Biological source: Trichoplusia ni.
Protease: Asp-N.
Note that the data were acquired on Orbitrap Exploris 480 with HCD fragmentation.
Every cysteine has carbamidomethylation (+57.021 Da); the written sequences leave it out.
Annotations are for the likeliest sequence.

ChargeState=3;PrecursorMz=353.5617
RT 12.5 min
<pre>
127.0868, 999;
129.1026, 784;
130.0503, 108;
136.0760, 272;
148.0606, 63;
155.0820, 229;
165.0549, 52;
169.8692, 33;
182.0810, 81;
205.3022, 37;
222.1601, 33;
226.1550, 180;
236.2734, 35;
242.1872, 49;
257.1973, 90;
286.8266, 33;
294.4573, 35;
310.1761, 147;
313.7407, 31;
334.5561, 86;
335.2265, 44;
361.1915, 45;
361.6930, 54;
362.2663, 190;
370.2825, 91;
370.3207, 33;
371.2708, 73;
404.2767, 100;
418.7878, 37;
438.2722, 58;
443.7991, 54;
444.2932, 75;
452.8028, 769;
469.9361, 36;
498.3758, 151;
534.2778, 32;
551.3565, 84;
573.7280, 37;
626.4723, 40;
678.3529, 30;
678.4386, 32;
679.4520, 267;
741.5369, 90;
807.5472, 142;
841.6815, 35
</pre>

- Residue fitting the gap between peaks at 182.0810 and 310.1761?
  Peak-to-peak difference 128.0951; matches lysine (K), residue mass 128.0950.

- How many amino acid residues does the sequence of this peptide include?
  Its length is 9 residues.

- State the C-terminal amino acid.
  Tyrosine, i.e. Y.

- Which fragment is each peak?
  {"182.0810": "y1+ +Y", "310.1761": "y2+ +K", "438.2722": "y3+ +K", "551.3565": "y4+ +L", "679.4520": "y5+ +K", "807.5472": "y6+ +K", "404.2767": "y6++", "452.8028": "y7++ +P", "334.5561": "y8+++ +P", "155.0820": "b2+ +GP", "444.2932": "y7-NH3++", "127.0868": "a2+", "226.1550": "internal PK", "242.1872": "internal KL", "257.1973": "internal KK", "370.2825": "internal KKL", "498.3758": "internal KKLK", "136.0760": "Imm-Y"}

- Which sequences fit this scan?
  GPPKKLKKY (confident, 99%)